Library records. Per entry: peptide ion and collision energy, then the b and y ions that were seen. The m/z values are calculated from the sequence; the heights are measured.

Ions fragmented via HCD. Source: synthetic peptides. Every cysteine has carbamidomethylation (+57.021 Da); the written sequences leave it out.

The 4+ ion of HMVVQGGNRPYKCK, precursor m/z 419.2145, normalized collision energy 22
mz=540.274 int=100 y9^2 | mz=368.175 int=40 b3 | mz=467.243 int=33 b4 | mz=604.304 int=19 y10^2 | mz=269.107 int=8 b2
mz=511.764 int=8 y8^2 | mz=298.155 int=4 b5^2 | mz=360.519 int=4 y9^3 | mz=403.205 int=3 y10^3 | mz=595.302 int=3 b5
mz=307.143 int=2 y2 | mz=234.125 int=2 b4^2 | mz=469.250 int=2 y12^3 | mz=483.253 int=2 y7^2 | mz=147.113 int=1 y1
mz=326.665 int=1 b6^2 | mz=436.228 int=1 y11^3 | mz=341.512 int=1 y8^3 | mz=435.238 int=1 y3 | mz=695.354 int=1 y5
mz=327.168 int=1 b9^3 | mz=413.873 int=1 b11^3 | mz=653.838 int=1 y11^2 | mz=512.931 int=1 y13^3 | mz=348.181 int=1 y5^2

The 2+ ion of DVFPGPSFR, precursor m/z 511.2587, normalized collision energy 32
mz=660.346 int=100 y6 | mz=330.677 int=38 y6^2 | mz=563.294 int=27 y5 | mz=215.103 int=22 b2 | mz=807.415 int=13 y7
mz=506.272 int=12 y4 | mz=404.211 int=9 y7^2 | mz=175.119 int=3 y1 | mz=253.640 int=3 y4^2 | mz=362.171 int=2 b3
mz=409.219 int=1 y3 | mz=453.745 int=1 y8^2

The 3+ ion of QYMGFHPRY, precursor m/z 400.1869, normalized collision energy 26
mz=435.235 int=100 y3 | mz=388.696 int=90 y6^2 | mz=454.216 int=63 y7^2 | mz=286.651 int=35 y4^2 | mz=572.294 int=26 y4
mz=182.081 int=21 y1 | mz=776.384 int=11 y6 | mz=535.747 int=9 y8^2 | mz=360.185 int=7 y5^2 | mz=218.121 int=5 y3^2
mz=719.362 int=4 y5 | mz=338.182 int=2 y2

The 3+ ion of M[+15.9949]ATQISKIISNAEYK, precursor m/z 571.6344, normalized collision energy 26
mz=711.331 int=100 y6 | mz=747.912 int=86 y13^2 | mz=824.415 int=59 y7 | mz=219.080 int=41 b2 | mz=783.430 int=40 y14^2
mz=697.388 int=35 y12^2 | mz=633.359 int=34 y11^2 | mz=310.176 int=30 y2 | mz=937.499 int=26 y8 | mz=576.817 int=25 y10^2
mz=889.481 int=22 b8 | mz=147.113 int=20 y1 | mz=776.397 int=19 b7 | mz=624.299 int=14 y5 | mz=445.244 int=12 b8^2
mz=388.702 int=11 b7^2 | mz=561.270 int=11 b5 | mz=648.302 int=10 b6 | mz=469.253 int=8 y8^2 | mz=412.711 int=8 y7^2
mz=510.256 int=8 y4 | mz=448.186 int=7 b4 | mz=545.302 int=7 b10^2 | mz=533.301 int=6 y9^2 | mz=320.127 int=4 b3
mz=1152.626 int=4 y10 | mz=439.219 int=4 y3 | mz=501.786 int=3 b9^2 | mz=637.842 int=3 b12^2 | mz=1065.594 int=3 y9
mz=356.169 int=3 y6^2

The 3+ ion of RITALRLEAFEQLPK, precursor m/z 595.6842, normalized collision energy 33
mz=244.166 int=100 y2 | mz=714.902 int=93 b12^2 | mz=771.444 int=52 b13^2 | mz=650.872 int=50 b11^2 | mz=586.351 int=17 b10^2
mz=147.113 int=13 y1 | mz=512.817 int=8 b9^2 | mz=477.298 int=7 b8^2 | mz=357.250 int=5 y3 | mz=356.235 int=4 b6^2
mz=485.308 int=2 y4 | mz=442.277 int=2 b4 | mz=555.361 int=1 b5 | mz=832.456 int=1 y7 | mz=761.419 int=1 y6
mz=814.972 int=1 y14^2 | mz=614.351 int=1 y5 | mz=707.906 int=1 y12^2 | mz=371.240 int=1 b3 | mz=412.777 int=1 b7^2
mz=1074.583 int=1 y9 | mz=270.192 int=1 b2 | mz=1428.796 int=1 b12 | mz=961.499 int=1 y8 | mz=381.213 int=1 y6^2
mz=1300.737 int=1 b11 | mz=711.462 int=1 b6 | mz=1171.695 int=1 b10 | mz=278.184 int=1 b5^2

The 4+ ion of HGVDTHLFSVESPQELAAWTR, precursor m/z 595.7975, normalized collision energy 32
mz=604.320 int=100 y5 | mz=533.283 int=75 y4 | mz=655.312 int=72 b12^2 | mz=611.796 int=52 b11^2 | mz=717.404 int=43 y6
mz=846.447 int=41 y7 | mz=497.741 int=29 b9^2 | mz=462.246 int=24 y3 | mz=647.290 int=24 b6 | mz=175.119 int=23 y1
mz=454.225 int=22 b8^2 | mz=767.868 int=21 b14^2 | mz=986.500 int=21 y17^2 | mz=324.148 int=17 b6^2 | mz=380.690 int=16 b7^2
mz=832.389 int=14 b15^2 | mz=536.283 int=14 y9^2 | mz=547.275 int=14 b10^2 | mz=760.374 int=12 b7 | mz=276.167 int=12 y2
mz=907.442 int=12 b8 | mz=409.183 int=9 b4 | mz=555.262 int=8 b15^3 | mz=867.446 int=6 y15^2 | mz=1309.617 int=6 b12

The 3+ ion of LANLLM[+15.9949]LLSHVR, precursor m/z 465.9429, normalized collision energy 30
mz=498.278 int=100 y4 | mz=611.355 int=76 b11^2 | mz=611.362 int=76 y5 | mz=724.446 int=75 y6 | mz=871.482 int=62 y7
mz=492.787 int=58 y8^2 | mz=185.128 int=50 b2 | mz=299.171 int=46 b3 | mz=641.869 int=44 y11^2 | mz=606.350 int=40 y10^2
mz=984.566 int=37 y8 | mz=436.245 int=33 y7^2 | mz=549.329 int=25 y9^2 | mz=411.246 int=20 y3 | mz=175.119 int=19 y1
mz=985.575 int=14 b9 | mz=412.255 int=11 b4 | mz=274.187 int=11 y2 | mz=672.375 int=7 b6 | mz=306.185 int=5 y5^2
mz=362.727 int=5 y6^2 | mz=525.340 int=5 b5 | mz=249.643 int=3 y4^2 | mz=785.459 int=2 b7

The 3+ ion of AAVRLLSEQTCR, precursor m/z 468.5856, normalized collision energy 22
mz=631.338 int=100 y10^2 | mz=564.256 int=67 y4 | mz=436.197 int=59 y3 | mz=624.419 int=45 b6 | mz=780.331 int=33 y6
mz=666.856 int=31 y11^2 | mz=143.081 int=25 b2 | mz=711.451 int=23 b7 | mz=840.494 int=18 b8 | mz=511.335 int=18 b5
mz=693.298 int=18 y5 | mz=581.803 int=17 y9^2 | mz=335.150 int=14 y2 | mz=312.713 int=13 b6^2 | mz=282.632 int=11 y4^2
mz=420.751 int=9 b8^2 | mz=390.669 int=8 y6^2 | mz=356.229 int=8 b7^2 | mz=398.251 int=8 b4 | mz=484.780 int=5 b9^2
mz=175.119 int=5 y1 | mz=347.153 int=5 y5^2 | mz=218.602 int=4 y3^2 | mz=256.171 int=4 b5^2 | mz=535.304 int=3 b10^2
mz=968.552 int=2 b9 | mz=242.150 int=2 b3 | mz=447.211 int=2 y7^2 | mz=199.629 int=1 b4^2 | mz=893.415 int=1 y7

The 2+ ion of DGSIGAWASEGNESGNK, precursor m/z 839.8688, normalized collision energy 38
mz=921.391 int=100 y9 | mz=260.088 int=91 b3 | mz=405.209 int=86 y4 | mz=992.428 int=83 y10 | mz=705.316 int=78 y7
mz=318.177 int=40 y3 | mz=1178.507 int=37 y11 | mz=534.252 int=33 y5 | mz=173.056 int=30 b2 | mz=834.359 int=29 y8
mz=1306.566 int=28 y13 | mz=261.156 int=20 y2 | mz=648.295 int=19 y6 | mz=147.113 int=16 y1 | mz=687.310 int=13 b7
mz=974.421 int=13 b10 | mz=1249.544 int=8 y12 | mz=501.230 int=4 b6 | mz=430.193 int=3 b5 | mz=758.347 int=3 b8